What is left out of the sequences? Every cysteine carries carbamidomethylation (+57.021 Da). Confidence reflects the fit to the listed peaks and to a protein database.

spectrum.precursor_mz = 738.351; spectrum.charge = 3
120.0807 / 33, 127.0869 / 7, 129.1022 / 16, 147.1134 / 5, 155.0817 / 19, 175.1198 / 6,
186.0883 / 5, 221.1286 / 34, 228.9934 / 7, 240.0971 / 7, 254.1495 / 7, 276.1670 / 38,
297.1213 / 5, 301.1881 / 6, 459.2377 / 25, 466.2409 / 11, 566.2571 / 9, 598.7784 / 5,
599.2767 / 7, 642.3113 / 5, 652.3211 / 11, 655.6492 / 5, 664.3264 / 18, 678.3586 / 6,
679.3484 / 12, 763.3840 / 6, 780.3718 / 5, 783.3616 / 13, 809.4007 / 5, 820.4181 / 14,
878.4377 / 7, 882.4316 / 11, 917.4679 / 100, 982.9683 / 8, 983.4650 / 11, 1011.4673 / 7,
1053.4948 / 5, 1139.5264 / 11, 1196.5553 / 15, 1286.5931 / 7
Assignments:
y(1)	147.1134
y(4) 2+	276.1670
y(6)	809.4007
y(9)	1139.5264
y(10)	1286.5931
y(18) 2+	982.9683
y(18) 3+	655.6492
y(1)-H2O	129.1022
a(2)	221.1286
internal GGA	186.0883
imm F	120.0807
y(18) 2+ M+1	983.4650
Matches:
* TFPGPQ(+0.98)GGAIFSNEEEEFKK, probability 75%
Neutral mass: 2212.031 Da

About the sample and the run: Digest: trypsin. Spectra were recorded on Orbitrap Exploris 480 using HCD fragmentation.